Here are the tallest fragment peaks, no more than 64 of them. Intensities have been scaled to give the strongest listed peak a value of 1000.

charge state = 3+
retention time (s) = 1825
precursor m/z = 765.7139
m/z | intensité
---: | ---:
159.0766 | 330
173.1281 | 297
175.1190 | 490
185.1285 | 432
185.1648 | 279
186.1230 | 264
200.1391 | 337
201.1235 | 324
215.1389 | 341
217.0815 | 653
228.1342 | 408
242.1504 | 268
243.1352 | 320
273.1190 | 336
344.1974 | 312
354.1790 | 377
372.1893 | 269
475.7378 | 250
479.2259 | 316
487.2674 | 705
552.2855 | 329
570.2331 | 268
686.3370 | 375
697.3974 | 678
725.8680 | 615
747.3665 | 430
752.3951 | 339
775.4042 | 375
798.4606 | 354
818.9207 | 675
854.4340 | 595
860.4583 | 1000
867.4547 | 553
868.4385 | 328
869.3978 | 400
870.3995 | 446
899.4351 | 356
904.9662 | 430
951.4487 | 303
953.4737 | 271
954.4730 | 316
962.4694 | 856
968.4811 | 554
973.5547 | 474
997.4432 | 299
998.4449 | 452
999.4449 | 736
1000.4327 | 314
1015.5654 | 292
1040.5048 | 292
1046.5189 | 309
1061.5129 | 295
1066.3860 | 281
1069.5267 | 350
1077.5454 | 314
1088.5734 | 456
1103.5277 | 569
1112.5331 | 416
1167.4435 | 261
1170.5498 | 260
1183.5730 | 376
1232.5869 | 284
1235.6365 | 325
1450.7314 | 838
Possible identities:
1) GTGGVDTASVGGTFDISNADRLGK, probability 0.99
PTMs: none
Elemental formula: C95H155N29O37
Calculated mass: 2294.1139 Da
Precursor error: +2.6 ppm
Stretches of unproven order: G1-T2, G11-T13, S17-L22, G23-K24
Fragment matches:
* 159.0766 = b2
* 186.1230 = y2-H2O
* 273.1190 = b4
* 354.1790 = b5-H2O
* 372.1893 = b5
* 487.2674 = y9 2+
* 725.8680 = y14 2+
* 775.4042 = y15 2+
* 818.9207 = y16 2+
* 854.4340 = y17 2+
* 860.4583 = y8
* 904.9662 = y18 2+
* 953.4737 = y19-H2O 2+
* 962.4694 = y19 2+
* 973.5547 = y9
* 1040.5048 = y21 2+
* 1046.5189 = b22 2+
* 1088.5734 = y10
* 1235.6365 = y11
* 1450.7314 = y14

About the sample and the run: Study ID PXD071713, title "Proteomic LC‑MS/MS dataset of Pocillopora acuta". The sample derives from Pocillopora acuta. Digested with trypsin. The measurements used Q Exactive HF as the mass spectrometer and HCD for fragmentation.